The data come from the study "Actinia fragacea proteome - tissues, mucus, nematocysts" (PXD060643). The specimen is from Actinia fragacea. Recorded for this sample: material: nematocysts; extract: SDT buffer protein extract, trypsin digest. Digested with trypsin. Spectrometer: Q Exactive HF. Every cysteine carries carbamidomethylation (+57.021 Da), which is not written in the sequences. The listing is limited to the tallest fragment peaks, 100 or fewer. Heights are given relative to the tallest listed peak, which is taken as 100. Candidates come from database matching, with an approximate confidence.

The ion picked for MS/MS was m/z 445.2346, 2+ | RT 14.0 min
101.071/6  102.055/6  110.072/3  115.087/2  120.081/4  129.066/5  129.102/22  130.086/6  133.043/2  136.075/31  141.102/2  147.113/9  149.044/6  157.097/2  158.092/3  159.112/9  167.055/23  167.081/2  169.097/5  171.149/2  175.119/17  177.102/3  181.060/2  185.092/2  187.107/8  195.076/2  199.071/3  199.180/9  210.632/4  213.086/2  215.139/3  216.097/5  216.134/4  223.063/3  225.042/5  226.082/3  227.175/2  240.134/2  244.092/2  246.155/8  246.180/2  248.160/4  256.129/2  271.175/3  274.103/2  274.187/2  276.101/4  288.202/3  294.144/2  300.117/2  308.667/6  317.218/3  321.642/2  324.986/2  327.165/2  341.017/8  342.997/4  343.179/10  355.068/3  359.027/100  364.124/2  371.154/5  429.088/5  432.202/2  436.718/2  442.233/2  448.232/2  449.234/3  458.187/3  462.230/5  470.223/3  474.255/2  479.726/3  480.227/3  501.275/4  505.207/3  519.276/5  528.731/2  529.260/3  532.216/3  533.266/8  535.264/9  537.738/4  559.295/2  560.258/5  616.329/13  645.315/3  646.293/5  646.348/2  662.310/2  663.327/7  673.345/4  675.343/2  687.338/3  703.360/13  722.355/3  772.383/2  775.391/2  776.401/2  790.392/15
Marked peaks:
129.102: y1-H2O
130.086: y1-NH3
147.113: y1
159.112: a2
169.097: b2-H2O
187.107: b2
246.180: y2
256.129: b3-H2O
274.103: int(SDA)
300.117: int(PSD)
308.667: y6++
317.218: y3
343.179: y7-H2O++
371.154: int(PSDA)
436.718: prec-NH3++
470.223: int(PSDAV)
519.276: y5
616.329: y6
703.360: y7
772.383: y8-H2O
790.392: y8
Suggested sequence: VSSPSDAVK - near certain, 99%
Molecular formula: C37H64N10O15
Calculated mass: 888.4553 Da
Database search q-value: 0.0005
Precursor neutral mass: 888.455 Da